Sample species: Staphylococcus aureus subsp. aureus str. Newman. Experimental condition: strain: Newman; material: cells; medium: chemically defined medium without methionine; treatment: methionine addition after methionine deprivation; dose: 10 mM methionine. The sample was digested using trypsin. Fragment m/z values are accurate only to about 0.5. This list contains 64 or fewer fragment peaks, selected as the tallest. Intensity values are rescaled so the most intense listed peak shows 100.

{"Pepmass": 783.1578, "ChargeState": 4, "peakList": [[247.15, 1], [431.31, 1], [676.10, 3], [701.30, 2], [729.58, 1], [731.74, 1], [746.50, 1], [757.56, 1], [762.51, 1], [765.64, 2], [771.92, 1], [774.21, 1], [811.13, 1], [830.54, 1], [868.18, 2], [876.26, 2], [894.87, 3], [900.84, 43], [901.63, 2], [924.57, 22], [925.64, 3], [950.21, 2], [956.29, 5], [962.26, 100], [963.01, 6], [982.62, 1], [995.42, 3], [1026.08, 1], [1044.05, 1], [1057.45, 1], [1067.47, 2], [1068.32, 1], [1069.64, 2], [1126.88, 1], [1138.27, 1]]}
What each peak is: {"y19^2": 1069.64, "y24^3": 900.84, "y25^3": 924.57, "y26^3": 962.26}
ID: FVLAPLTHISSNDDGTISDVELPYIEKR
Assignment confidence: 90%
Modifications: none
Formula: C140H221N35O46
Calculated monoisotopic mass: 3128.6030 Da
Source protein: NADH-dependent flavin oxidoreductase (NWMN_0826, A0A0H3KBS1)
Residues: 24-51
Observed mass: 3128.602 Da
Residues the ladder does not order: F1-V2, P5-I9, S10-R28